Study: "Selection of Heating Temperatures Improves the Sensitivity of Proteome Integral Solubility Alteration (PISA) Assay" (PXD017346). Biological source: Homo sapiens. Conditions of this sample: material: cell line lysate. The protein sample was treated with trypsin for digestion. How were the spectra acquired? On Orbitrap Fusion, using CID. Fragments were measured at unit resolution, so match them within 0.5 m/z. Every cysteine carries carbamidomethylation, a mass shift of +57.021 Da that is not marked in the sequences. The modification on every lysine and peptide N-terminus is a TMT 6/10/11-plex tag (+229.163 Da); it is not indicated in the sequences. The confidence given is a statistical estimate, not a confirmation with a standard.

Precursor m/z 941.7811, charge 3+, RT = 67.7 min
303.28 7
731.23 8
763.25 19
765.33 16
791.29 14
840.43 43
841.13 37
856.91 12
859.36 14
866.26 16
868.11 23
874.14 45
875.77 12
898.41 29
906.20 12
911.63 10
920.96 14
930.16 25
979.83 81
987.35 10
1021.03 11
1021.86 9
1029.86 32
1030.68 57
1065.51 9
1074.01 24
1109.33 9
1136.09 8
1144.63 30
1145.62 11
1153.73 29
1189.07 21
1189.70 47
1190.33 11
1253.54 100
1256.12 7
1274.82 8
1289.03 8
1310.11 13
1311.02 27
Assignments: y6 (765.33), y7 (866.26), y9 (1144.63), b11^2+ (791.29), b12^2+ (840.43), b13^2+ (898.41), b14^2+ (979.83), b16^2+ (1074.01), b17^2+ (1153.73), b18^2+ (1189.07), b19^2+ (1253.54), b20^2+ (1310.11), b15-H2O^2+ (1021.03), b15^2+ or y8 (1029.86), y9 isotope (1145.62)
Likeliest peptide: EIGLWFHPEELVDYTSCAQNW
ID confidence: confident
Not ruled out: n/a
Chemical formula: C127[13C]4H184N29[15N]O38S
Calculated monoisotopic mass: 2822.3213 Da
Mass error: +0.1 ppm
Bond coverage: 10 of 20
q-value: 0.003
Protein: Nucleoside diphosphate kinase A (NME1, P15531)
Precursor neutral mass: 2822.321 Da
Cleavage: one end was not made by the enzyme
Order taken from the database: E1-L11